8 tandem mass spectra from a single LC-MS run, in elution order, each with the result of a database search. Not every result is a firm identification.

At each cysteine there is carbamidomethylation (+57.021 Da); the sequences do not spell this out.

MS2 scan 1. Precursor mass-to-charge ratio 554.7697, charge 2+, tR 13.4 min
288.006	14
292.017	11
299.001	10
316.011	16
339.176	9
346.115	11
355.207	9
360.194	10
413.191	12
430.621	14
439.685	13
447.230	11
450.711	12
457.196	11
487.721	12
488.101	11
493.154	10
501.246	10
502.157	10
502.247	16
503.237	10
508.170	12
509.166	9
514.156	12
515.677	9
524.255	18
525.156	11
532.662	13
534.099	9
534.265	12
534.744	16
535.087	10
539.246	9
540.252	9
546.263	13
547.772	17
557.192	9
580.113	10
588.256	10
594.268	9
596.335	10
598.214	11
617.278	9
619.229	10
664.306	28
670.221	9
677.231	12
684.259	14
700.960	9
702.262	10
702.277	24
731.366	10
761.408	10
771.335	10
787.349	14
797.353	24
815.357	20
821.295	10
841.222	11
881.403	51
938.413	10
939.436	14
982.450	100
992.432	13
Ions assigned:
- b7, 702.277
- b8 +I, 815.357
- b8-H2O, 797.353
- precursor-NH3++, 546.263
Candidate peptides:
1. HSGSYT[Dehydrated]SIFK	0.10
2. HS[Dehydrated]GSYTSIFK	0.05
3. HSGS[Dehydrated]YTSIFK	0.05
4. HSGSYTS[Dehydrated]IFK	0.05
5. anything else	0.75
Same sequence; the site is what is uncertain.

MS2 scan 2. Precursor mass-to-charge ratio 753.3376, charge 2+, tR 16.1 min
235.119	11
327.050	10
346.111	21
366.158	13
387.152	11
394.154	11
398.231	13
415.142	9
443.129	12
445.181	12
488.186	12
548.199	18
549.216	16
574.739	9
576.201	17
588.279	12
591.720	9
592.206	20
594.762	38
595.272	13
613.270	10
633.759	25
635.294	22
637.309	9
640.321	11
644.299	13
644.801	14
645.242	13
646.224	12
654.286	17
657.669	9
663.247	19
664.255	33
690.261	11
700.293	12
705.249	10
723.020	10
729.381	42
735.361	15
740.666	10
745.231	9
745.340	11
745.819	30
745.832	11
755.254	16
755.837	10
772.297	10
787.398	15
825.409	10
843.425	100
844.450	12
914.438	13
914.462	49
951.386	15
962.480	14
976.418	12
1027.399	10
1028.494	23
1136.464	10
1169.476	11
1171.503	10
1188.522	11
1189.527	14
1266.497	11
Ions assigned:
- y6, 729.381
- y8 +GG, 843.425
- y9 +A, 914.462
- y10 +N, 1028.494
- y11 +C, 1188.522
- y11++, 594.762
- y12++ +V, 644.299
- b5, 592.206
- b6 +A, 663.247
- y8-H2O, 825.409
- y11-NH3, 1171.503
- y12-H2O++, 635.294
- b6-H2O, 645.242
- b6-NH3, 646.224
- internal-CNA, 346.111
- internal-VCNA, 445.181
- y12++ 13C, 644.801
- y11 13C, 1189.527
Candidate peptides:
1. SMVCNAGGPTNLER	0.90
Precursor error: -10.4 ppm | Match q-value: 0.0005

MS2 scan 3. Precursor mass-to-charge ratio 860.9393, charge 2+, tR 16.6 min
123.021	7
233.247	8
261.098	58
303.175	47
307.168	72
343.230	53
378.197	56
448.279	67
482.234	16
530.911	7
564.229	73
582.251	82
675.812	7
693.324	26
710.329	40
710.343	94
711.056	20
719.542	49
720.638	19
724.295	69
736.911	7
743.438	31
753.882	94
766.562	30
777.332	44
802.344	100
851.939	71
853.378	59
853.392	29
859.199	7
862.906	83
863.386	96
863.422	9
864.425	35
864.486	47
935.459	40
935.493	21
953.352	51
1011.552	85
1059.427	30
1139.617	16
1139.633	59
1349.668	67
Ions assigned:
- y2 +QR, 303.175
- y9, 1011.552
- y10 +K, 1139.633
- b5, 582.251
- b6 +K, 710.343
- b8 +PQ, 935.459
- b5-H2O, 564.229
- b6-NH3, 693.324
- precursor-H2O++, 851.939
- internal-SHEK, 482.234
Candidate peptides:
1. VESHEKPQVAEALQR	0.55
2. anything else	0.45

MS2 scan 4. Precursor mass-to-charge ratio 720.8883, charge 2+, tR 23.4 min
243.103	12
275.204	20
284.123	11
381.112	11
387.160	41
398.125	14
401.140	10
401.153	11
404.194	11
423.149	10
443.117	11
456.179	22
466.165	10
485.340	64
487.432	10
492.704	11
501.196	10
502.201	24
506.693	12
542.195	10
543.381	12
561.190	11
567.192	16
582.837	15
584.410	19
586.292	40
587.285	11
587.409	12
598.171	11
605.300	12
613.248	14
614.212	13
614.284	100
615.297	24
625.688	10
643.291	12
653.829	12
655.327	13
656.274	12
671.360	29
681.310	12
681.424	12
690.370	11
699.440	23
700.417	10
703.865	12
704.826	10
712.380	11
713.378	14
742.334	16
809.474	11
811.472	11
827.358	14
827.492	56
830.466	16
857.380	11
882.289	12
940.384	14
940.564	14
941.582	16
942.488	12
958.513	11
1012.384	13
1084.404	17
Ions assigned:
- y2 +KK, 275.204
- y4 +PL, 485.340
- y5 +V, 584.410
- y6 +D, 699.440
- y7 +Q, 827.492
- y8 +I, 940.564
- b3 +[Glu->pyro-Glu]-EFQ, 387.160
- b4 +N, 501.196
- b5 +I, 614.284
- b6 +Q, 742.334
- b7 +D, 857.380
- y6-H2O, 681.424
- y7-H2O, 809.474
- y10-H2O++, 582.837
- a5, 586.292
- precursor-NH3++, 712.380
Candidate peptides:
1. [Glu->pyro-Glu]-EFQNIQDVPLKK	0.70
2. anything else	0.30

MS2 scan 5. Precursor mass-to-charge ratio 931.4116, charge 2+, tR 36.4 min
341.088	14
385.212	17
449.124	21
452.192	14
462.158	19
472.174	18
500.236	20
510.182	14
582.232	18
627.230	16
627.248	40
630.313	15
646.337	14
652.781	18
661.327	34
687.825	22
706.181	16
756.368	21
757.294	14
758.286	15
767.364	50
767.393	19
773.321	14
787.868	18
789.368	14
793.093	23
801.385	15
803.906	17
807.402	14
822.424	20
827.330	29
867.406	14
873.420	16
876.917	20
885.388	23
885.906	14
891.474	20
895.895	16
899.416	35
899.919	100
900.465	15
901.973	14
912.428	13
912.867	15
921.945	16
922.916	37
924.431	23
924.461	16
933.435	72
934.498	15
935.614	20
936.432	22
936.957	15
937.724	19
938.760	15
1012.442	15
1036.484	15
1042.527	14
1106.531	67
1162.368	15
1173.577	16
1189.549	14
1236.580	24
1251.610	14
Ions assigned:
- y7, 807.402
- y8 +E, 936.432
- y10 +AV, 1106.531
- y14++, 787.868
- y16++ +SE, 895.895
- b6, 627.248
- b8 +EA, 827.330
- y6-CH4SO, 630.313
- y7-H2O, 789.368
- b5-H2O, 472.174
- precursor-CH4SO++, 899.416
- precursor-NH3++, 922.916
Candidate peptides:
1. ASEMAHEAVELTAAEM[Oxidation]R	0.60
2. anything else	0.40

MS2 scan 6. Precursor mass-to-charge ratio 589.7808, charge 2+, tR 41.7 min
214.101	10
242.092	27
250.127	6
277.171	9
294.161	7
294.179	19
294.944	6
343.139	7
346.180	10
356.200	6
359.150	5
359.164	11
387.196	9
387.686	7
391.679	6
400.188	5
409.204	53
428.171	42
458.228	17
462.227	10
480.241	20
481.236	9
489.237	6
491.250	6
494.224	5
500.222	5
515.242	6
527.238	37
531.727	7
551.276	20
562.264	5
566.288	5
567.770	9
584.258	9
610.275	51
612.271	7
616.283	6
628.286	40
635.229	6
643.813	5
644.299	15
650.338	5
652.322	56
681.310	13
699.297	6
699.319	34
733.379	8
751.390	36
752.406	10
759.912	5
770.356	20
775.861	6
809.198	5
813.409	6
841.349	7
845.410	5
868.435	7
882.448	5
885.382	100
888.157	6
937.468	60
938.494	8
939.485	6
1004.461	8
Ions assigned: no ion series assigned
Candidate peptides: none found

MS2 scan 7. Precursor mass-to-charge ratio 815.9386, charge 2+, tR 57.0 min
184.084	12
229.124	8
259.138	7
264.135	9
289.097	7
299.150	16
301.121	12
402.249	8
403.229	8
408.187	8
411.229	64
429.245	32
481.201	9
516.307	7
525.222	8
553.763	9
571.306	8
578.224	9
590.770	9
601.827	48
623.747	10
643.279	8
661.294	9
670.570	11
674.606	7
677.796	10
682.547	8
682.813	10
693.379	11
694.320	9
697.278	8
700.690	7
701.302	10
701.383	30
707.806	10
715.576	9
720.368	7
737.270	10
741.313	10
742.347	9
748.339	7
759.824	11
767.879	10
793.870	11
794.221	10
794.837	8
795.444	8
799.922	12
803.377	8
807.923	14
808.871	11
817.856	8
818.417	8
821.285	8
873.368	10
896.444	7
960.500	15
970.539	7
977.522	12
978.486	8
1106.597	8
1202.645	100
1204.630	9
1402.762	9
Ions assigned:
- y3 +DIR, 403.229
- y4 +L, 516.307
- y6 +GQ, 701.383
- y8 +YL, 977.522
- y10 +PQ, 1202.645
- y10++, 601.827
- y12 +SI, 1402.762
- b4, 429.245
- y8-NH3, 960.500
- y12-NH3++, 693.379
- b4-H2O, 411.229
- b13-NH3++, 720.368
- internal-K[Carbamyl]S, 259.138
Candidate peptides:
1. GK[Carbamyl]SIPQYLGQLDIR	0.25
2. [Carbamyl]-GKSIPQYLGQLDIR	0.10
3. anything else	0.65
Same sequence; the site is what is uncertain.

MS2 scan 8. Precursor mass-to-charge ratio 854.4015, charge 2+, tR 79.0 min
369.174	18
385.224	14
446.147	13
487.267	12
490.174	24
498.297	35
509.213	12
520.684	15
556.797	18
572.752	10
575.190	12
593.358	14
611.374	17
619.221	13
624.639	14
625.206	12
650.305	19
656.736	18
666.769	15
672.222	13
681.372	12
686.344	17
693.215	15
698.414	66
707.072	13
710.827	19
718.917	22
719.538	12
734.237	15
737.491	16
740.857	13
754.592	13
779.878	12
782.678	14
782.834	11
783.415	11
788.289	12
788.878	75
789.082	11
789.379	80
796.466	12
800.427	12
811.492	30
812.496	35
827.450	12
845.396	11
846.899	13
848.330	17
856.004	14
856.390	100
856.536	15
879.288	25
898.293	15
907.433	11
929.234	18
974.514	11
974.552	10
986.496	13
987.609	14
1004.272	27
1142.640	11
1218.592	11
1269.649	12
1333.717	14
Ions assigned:
- y4, 498.297
- y5 +L, 611.374
- y6 +S, 698.414
- y7 +L, 811.492
- y8 +Y, 974.552
- y13++, 788.878
- b4, 490.174
- b5 +E, 619.221
- b6 +D, 734.237
- y6-NH3, 681.372
- y13-H2O++, 779.878
- b7-H2O, 879.288
- precursor-H2O++, 845.396
- y13++ 13C, 789.379
Candidate peptides:
1. MPCTEDYLSLILN[Ammonia-loss]R	0.70
2. anything else	0.30

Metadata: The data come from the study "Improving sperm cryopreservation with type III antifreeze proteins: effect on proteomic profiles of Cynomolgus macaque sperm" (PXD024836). Experimental condition: organism: Macaca fascicularis; material: sperm. The sample was digested using trypsin. What were the spectra measured on? timsTOF Pro.